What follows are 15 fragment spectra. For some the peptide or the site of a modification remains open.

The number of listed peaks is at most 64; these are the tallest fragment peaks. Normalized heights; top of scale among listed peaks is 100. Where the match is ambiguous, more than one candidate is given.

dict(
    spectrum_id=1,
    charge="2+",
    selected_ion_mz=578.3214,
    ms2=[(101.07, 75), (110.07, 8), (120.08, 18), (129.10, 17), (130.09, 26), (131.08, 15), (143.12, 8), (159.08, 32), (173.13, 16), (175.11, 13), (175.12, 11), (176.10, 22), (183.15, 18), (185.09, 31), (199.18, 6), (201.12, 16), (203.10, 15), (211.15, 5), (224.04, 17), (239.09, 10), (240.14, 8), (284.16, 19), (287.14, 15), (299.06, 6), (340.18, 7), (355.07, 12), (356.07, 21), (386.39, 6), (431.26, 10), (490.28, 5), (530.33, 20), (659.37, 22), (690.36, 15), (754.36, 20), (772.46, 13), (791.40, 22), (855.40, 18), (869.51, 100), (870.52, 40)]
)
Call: TGQPLEVIE(+14.02)R, 85%
Identified fragments:
175.12  y1 +R
431.26  y3 +IE(+14.02)
530.33  y4 +V
659.37  y5 +E
772.46  y6 +L
869.51  y7 +P
159.08  b2 +TG
287.14  b3 +Q
490.28  y8-H2O++
131.08  a2
340.18  int. PLE
101.07  imm Q

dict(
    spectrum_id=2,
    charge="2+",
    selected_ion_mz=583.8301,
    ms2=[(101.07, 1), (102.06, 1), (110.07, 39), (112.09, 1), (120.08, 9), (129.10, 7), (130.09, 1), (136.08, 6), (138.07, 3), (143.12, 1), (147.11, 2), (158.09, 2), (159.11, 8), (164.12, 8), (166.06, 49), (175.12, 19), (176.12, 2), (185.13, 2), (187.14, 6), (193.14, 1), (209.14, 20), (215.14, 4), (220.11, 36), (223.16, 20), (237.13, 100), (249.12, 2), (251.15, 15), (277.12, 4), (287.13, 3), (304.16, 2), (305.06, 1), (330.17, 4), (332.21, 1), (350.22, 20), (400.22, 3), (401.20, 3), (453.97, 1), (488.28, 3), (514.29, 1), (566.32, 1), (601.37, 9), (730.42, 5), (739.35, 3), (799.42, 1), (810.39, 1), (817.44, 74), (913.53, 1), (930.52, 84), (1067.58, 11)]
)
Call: VHISELALER, 99%
Identified fragments:
175.12  y1 +R
304.16  y2 +E
488.28  y4 +AL
601.37  y5 +L
730.42  y6 +E
817.44  y7 +S
930.52  y8 +I
1067.58  y9 +H
237.13  b2 +VH
350.22  b3 +I
158.09  y1-NH3
287.13  y2-NH3
400.22  y3-NH3
799.42  y7-H2O
332.21  b3-H2O
209.14  a2
185.13  int. LA
223.16  int. HI-CO
251.15  int. HI
330.17  int. ISE
401.20  int. SELA
102.06  imm E
110.07  imm H
112.09  imm R-NH3

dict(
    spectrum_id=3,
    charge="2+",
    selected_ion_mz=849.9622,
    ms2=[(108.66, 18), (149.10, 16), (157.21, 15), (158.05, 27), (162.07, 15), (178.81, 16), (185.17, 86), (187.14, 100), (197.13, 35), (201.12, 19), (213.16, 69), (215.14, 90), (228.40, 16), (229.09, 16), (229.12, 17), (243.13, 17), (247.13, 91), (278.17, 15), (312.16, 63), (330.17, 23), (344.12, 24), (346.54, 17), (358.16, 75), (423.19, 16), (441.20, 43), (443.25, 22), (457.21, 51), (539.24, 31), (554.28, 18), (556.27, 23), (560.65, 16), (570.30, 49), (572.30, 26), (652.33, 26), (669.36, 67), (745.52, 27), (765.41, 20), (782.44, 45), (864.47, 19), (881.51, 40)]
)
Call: VIDNNIIVLEDLTLD, 90%
Identified fragments:
247.13  y2 +LD
213.16  b2 +VI
556.27  b5 +DNN
669.36  b6 +I
782.44  b7 +I
881.51  b8 +V
229.12  y2-H2O
330.17  y3-H2O
443.25  y4-H2O
539.24  b5-NH3
652.33  b6-NH3
765.41  b7-NH3
864.47  b8-NH3
185.17  a2
187.14  int. LT-CO
197.13  int. LT-H2O
215.14  int. LT
344.12  int. DNN
358.16  int. LED

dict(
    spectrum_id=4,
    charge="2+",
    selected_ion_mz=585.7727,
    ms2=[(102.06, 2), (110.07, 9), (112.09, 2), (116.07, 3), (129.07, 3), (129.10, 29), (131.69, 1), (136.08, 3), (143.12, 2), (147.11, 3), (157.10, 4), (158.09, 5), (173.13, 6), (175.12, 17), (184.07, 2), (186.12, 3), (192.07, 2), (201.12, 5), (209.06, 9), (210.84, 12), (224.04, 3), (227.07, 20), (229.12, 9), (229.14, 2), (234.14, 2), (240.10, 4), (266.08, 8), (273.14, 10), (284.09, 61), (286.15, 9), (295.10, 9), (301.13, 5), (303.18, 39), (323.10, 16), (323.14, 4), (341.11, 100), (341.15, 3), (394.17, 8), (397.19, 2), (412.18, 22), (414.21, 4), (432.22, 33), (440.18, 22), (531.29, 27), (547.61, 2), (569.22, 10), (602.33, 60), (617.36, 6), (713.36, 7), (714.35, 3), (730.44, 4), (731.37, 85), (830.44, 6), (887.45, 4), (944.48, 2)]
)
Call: EN(-17.03)GGVEAVEQR, 75%
Identified fragments:
175.12  y1 +R
303.18  y2 +Q
432.22  y3 +E
531.29  y4 +V
602.33  y5 +A
731.37  y6 +E
830.44  y7 +V
887.45  y8 +G
944.48  y9 +G
227.07  b2 +EN(-17.03)
284.09  b3 +G
341.11  b4 +G
440.18  b5 +V
569.22  b6 +E
158.09  y1-NH3
286.15  y2-NH3
414.21  y3-H2O
713.36  y6-H2O
714.35  y6-NH3
209.06  b2-H2O
266.08  b3-H2O
323.10  b4-H2O
102.06  a1
412.18  a5
129.10  int. GV-CO
157.10  int. GV
201.12  int. VE-CO
229.12  int. VE
112.09  imm R-NH3

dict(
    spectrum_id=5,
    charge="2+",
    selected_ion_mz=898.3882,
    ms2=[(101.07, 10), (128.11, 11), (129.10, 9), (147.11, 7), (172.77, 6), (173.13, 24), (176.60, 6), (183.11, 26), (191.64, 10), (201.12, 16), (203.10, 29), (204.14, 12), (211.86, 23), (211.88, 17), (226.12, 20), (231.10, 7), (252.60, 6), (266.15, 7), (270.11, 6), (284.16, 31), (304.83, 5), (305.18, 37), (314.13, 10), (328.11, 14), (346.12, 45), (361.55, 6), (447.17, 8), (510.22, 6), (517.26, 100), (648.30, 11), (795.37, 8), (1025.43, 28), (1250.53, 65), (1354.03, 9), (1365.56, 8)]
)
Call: VTTEDPQN(+0.98)DFMPDTGK, 95%
Identified fragments:
147.11  y1 +K
204.14  y2 +G
305.18  y3 +T
517.26  y5 +PD
648.30  y6 +M
795.37  y7 +F
1025.43  y9 +N(+0.98)D
1250.53  y11 +PQ
1365.56  y12 +D
201.12  b2 +VT
129.10  y1-H2O
183.11  b2-H2O
284.16  b3-H2O
173.13  a2
203.10  int. TT
226.12  int. PQ
231.10  int. TE
314.13  int. PDT
328.11  int. TED-H2O
346.12  int. TED
447.17  int. TTED
101.07  imm Q

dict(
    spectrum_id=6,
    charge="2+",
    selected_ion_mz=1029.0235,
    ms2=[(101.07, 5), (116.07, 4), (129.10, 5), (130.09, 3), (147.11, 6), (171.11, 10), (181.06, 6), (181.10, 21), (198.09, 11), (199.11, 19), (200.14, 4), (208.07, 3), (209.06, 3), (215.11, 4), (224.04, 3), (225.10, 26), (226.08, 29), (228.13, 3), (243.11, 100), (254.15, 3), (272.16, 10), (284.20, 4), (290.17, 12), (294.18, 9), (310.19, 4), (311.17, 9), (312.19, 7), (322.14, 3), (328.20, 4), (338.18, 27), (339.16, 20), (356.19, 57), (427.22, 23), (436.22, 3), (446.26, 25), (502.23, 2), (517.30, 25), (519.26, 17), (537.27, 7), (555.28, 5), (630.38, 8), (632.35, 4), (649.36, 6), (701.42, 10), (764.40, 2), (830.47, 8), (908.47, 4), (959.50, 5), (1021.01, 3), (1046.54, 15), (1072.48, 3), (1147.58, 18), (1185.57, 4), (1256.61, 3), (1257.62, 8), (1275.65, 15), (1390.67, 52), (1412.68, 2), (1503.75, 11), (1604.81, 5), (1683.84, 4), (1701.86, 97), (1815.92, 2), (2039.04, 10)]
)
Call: QNLPTIDQTSEEALAGVE(+14.02)K, 90%
Identified fragments:
147.11  y1 +K
290.17  y2 +E(+14.02)
446.26  y4 +GV
517.30  y5 +A
630.38  y6 +L
701.42  y7 +A
830.47  y8 +E
959.50  y9 +E
1046.54  y10 +S
1147.58  y11 +T
1275.65  y12 +Q
1390.67  y13 +D
1503.75  y14 +I
1604.81  y15 +T
1701.86  y16 +P
243.11  b2 +QN
356.19  b3 +L
129.10  y1-H2O
130.09  y1-NH3
272.16  y2-H2O
1257.62  y12-H2O
1683.84  y16-H2O
225.10  b2-H2O
226.08  b2-NH3
338.18  b3-H2O
339.16  b3-NH3
436.22  b4-NH3
537.27  b5-NH3
649.36  b6-H2O
764.40  b7-H2O
101.07  a1
215.11  a2
328.20  a3
171.11  int. PT-CO
181.10  int. PT-H2O
199.11  int. PT
200.14  int. NL-CO
228.13  int. NL
294.18  int. LPT-H2O
312.19  int. LPT
427.22  int. PTID
555.28  int. PTIDQ

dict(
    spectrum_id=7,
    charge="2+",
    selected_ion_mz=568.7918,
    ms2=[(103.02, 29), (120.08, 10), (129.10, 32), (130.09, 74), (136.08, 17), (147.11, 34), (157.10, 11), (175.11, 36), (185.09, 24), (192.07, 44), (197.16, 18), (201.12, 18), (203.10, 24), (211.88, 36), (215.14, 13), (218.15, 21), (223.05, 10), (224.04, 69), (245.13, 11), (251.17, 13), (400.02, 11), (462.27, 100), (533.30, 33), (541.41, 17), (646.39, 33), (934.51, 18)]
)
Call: TTNC[+71.0371]LAPFAK, 90%
Identified fragments:
147.11  y1 +K
218.15  y2 +A
462.27  y4 +PF
533.30  y5 +A
646.39  y6 +L
203.10  b2 +TT
129.10  y1-H2O
130.09  y1-NH3
201.12  y2-NH3
185.09  b2-H2O
175.11  a2
245.13  int. PF
120.08  imm F

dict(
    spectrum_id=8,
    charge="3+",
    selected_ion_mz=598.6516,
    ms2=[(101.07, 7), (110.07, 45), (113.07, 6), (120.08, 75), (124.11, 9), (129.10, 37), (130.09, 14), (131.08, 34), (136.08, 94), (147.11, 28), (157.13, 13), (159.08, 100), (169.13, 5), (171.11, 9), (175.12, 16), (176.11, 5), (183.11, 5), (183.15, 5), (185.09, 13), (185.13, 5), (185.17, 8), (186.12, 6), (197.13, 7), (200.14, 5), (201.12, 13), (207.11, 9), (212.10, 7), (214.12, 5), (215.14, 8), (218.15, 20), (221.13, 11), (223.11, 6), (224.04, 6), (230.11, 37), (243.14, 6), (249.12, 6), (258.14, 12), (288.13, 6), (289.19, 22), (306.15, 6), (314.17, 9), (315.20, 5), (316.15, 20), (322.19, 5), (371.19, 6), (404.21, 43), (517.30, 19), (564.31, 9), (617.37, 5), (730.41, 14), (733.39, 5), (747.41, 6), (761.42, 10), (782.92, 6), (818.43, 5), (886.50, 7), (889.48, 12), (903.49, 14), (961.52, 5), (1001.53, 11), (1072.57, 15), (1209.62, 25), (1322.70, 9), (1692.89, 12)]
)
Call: TGAIEIHADGVNVLN(+0.98)AAK, 99%
Identified fragments:
147.11  y1 +K
218.15  y2 +A
289.19  y3 +A
404.21  y4 +N(+0.98)
517.30  y5 +L
730.41  y7 +NV
886.50  y9 +GV
1001.53  y10 +D
1072.57  y11 +A
1209.62  y12 +H
1322.70  y13 +I
782.92  y15++ +IE
1692.89  y17 +GA
159.08  b2 +TG
230.11  b3 +A
129.10  y1-H2O
130.09  y1-NH3
200.14  y2-H2O
201.12  y2-NH3
212.10  b3-H2O
131.08  a2
157.13  int. AI-CO
185.13  int. AI
186.12  int. VN-CO
214.12  int. VN
215.14  int. IE-CO
243.14  int. IE
314.17  int. AIE
322.19  int. IHA
371.19  int. GAIE
110.07  imm H

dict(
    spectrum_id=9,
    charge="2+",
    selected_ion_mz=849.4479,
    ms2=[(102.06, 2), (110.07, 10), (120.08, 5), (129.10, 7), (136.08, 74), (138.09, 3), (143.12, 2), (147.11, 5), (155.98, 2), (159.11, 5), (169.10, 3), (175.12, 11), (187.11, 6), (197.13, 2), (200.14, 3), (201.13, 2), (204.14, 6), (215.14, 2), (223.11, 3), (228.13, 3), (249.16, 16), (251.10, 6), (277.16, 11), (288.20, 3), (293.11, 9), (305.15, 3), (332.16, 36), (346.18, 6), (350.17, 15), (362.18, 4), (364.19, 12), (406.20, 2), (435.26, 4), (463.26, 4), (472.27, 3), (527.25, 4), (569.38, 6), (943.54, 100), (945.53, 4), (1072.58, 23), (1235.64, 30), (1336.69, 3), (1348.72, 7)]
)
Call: VSYLYQ(+0.98)PYNPAILR, 99%
Identified fragments:
175.12  y1 +R
288.20  y2 +L
569.38  y5 +PAI
943.54  y8 +PYN
472.27  y8++
1072.58  y9 +Q(+0.98)
1235.64  y10 +Y
1348.72  y11 +L
187.11  b2 +VS
350.17  b3 +Y
463.26  b4 +L
169.10  b2-H2O
332.16  b3-H2O
159.11  a2
435.26  a4
223.11  int. SY-CO
249.16  int. YL-CO
251.10  int. SY
277.16  int. YL
293.11  int. YQ(+0.98)
346.18  int. SYL-H2O
364.19  int. SYL
406.20  int. LYQ(+0.98)
527.25  int. SYLY
136.08  imm Y

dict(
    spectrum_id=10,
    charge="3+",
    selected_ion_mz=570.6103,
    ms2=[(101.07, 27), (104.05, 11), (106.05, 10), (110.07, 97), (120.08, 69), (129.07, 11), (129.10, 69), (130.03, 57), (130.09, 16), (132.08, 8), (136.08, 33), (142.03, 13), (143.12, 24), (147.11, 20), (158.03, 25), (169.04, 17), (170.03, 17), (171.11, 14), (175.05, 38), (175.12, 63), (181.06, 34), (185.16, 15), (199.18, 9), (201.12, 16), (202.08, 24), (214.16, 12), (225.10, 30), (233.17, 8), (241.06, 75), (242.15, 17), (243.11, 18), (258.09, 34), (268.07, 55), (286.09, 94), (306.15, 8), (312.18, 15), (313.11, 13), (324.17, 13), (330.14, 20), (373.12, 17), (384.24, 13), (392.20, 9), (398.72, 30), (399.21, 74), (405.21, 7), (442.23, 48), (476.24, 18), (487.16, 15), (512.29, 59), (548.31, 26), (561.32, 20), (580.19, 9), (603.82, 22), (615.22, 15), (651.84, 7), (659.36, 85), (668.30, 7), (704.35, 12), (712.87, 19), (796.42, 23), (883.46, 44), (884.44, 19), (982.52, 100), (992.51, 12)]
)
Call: C[+71.0371]Q[-17.0265]SNQIVSHFLSHR, 30%; else C[+71.0371]QSNQ[-17.0265]IVSHFLSHR, 10%
Identified fragments for the first candidate:
175.12  y1 +R
312.18  y2 +H
399.21  y3 +S
512.29  y4 +L
659.36  y5 +F
796.42  y6 +H
398.72  y6++
883.46  y7 +S
442.23  y7++
982.52  y8 +V
548.31  y9++ +I
712.87  y12++ +SNQ
286.09  b2 +C[+71.0371]Q[-17.0265]
373.12  b3 +S
487.16  b4 +N
615.22  b5 +Q
603.82  y10-NH3++
704.35  y12-NH3++
268.07  b2-H2O
258.09  a2
201.12  int. LS
202.08  int. SN
214.16  int. QI-CO
225.10  int. SH
242.15  int. QI
243.11  int. NQ
306.15  int. VSH-H2O
313.11  int. Q[-17.0265]SN
324.17  int. VSH
330.14  int. SNQ
101.07  imm Q
110.07  imm H
120.08  imm F

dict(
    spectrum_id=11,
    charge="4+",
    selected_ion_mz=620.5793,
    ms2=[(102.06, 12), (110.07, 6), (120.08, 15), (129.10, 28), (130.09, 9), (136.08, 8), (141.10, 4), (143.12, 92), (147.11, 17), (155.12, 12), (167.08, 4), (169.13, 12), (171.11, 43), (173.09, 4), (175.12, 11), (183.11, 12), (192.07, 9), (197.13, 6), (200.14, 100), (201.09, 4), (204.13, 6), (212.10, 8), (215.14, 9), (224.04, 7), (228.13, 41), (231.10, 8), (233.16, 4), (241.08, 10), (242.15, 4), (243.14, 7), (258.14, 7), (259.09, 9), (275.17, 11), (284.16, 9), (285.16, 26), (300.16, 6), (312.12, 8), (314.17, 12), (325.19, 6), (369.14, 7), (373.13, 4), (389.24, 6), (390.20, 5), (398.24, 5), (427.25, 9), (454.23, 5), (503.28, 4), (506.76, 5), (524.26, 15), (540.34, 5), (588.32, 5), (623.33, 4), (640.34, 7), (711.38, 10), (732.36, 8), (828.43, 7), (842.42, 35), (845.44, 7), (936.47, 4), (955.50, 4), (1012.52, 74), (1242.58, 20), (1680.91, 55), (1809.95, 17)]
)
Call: no peptide assigned

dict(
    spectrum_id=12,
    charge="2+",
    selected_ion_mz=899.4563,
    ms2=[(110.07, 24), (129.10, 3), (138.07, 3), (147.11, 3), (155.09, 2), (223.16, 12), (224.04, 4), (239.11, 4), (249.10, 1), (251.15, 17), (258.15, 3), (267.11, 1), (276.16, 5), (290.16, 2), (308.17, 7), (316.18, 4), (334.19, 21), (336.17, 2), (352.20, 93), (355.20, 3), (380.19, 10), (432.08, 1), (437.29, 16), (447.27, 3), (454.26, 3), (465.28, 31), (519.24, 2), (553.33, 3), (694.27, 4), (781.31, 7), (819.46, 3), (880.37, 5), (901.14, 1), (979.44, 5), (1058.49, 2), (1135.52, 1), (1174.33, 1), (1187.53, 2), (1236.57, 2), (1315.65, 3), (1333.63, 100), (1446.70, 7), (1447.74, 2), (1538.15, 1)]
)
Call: LTHLPTGVVVSC[+71.0371]Q[+0.9840]DEK, 85%
Identified fragments:
147.11  y1 +K
276.16  y2 +E
694.27  y5 +C[+71.0371]Q[+0.9840]D
781.31  y6 +S
880.37  y7 +V
979.44  y8 +V
1135.52  y10 +GV
1236.57  y11 +T
1333.63  y12 +P
1446.70  y13 +L
352.20  b3 +LTH
465.28  b4 +L
819.46  b8
129.10  y1-H2O
258.15  y2-H2O
334.19  b3-H2O
447.27  b4-H2O
437.29  a4
223.16  int. HL-CO
239.11  int. TH
251.15  int. HL
355.20  int. PTGV
454.26  int. PTGVV
553.33  int. PTGVVV
110.07  imm H

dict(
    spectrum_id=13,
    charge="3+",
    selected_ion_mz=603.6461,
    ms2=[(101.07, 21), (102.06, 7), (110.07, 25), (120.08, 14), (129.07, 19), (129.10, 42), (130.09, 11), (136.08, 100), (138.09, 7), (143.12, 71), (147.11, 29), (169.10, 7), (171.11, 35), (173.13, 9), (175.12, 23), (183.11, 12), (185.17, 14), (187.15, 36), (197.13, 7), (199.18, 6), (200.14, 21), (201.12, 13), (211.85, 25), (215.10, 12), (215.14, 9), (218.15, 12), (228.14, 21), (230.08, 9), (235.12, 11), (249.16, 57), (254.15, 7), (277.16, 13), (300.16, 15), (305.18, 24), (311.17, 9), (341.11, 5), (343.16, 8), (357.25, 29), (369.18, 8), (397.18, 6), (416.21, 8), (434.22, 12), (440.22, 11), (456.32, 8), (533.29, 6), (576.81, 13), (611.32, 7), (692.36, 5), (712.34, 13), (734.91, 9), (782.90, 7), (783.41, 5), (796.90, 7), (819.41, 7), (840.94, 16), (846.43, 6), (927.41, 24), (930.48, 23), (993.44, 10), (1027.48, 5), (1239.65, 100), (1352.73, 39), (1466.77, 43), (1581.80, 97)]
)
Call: GAVDNLSSGVTTYVNRR, 99%
Identified fragments:
175.12  y1 +R
533.29  y9++
576.81  y10++ +S
1239.65  y11 +S
1352.73  y12 +L
1466.77  y13 +N
1581.80  y14 +D
840.94  y15++ +V
129.07  b2 +GA
228.14  b3 +V
343.16  b4 +D
611.32  y11-H2O++
782.90  y14-NH3++
101.07  a2
200.14  a3
143.12  int. AV-CO
171.11  int. AV
173.13  int. LS-CO
183.11  int. LS-H2O
201.12  int. LS
215.10  int. VD
230.08  int. DN
136.08  imm Y

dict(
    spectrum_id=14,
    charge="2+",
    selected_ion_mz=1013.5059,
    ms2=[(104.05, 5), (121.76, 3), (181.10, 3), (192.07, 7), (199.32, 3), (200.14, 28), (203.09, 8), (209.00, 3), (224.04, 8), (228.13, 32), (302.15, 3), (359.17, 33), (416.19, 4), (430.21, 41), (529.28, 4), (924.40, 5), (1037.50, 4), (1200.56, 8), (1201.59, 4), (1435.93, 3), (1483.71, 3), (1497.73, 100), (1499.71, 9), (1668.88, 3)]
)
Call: NIMAVPTVYLNGE(+14.02)SFGSGR, 30%
Identified fragments:
1037.50  y10
1200.56  y11 +Y
1497.73  y14 +PTV
228.13  b2 +NI
359.17  b3 +M
430.21  b4 +A
529.28  b5 +V
200.14  a2
203.09  int. MA
302.15  int. MAV
104.05  imm M

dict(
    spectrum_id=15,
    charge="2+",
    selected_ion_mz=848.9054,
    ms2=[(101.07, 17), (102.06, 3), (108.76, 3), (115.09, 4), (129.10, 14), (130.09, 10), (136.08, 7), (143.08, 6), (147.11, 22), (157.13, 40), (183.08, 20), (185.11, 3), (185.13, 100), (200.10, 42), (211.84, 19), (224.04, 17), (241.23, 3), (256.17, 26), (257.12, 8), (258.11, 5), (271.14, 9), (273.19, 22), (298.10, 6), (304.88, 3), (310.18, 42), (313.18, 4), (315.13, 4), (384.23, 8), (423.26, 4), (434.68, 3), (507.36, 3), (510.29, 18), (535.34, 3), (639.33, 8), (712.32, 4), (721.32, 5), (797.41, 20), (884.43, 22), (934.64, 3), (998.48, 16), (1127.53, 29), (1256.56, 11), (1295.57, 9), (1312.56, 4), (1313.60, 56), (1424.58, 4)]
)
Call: LAAQGEENSGTQ(+0.98)SIYK, 99%
Identified fragments:
147.11  y1 +K
310.18  y2 +Y
423.26  y3 +I
510.29  y4 +S
639.33  y5 +Q(+0.98)
797.41  y7 +GT
884.43  y8 +S
998.48  y9 +N
1127.53  y10 +E
1256.56  y11 +E
1313.60  y12 +G
721.32  y13++ +Q
185.13  b2 +LA
256.17  b3 +A
384.23  b4 +Q
129.10  y1-H2O
130.09  y1-NH3
1295.57  y12-H2O
712.32  y13-H2O++
157.13  a2
115.09  int. AA-CO
143.08  int. AA
200.10  int. AQ
257.12  int. AQG
271.14  int. AAQ
315.13  int. QGE
101.07  imm Q
102.06  imm E
136.08  imm Y

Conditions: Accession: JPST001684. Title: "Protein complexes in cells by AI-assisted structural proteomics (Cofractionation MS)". Origin (species): Bacillus subtilis subsp. subtilis str. 168. enzyme=trypsin. Spectra were acquired on Q Exactive.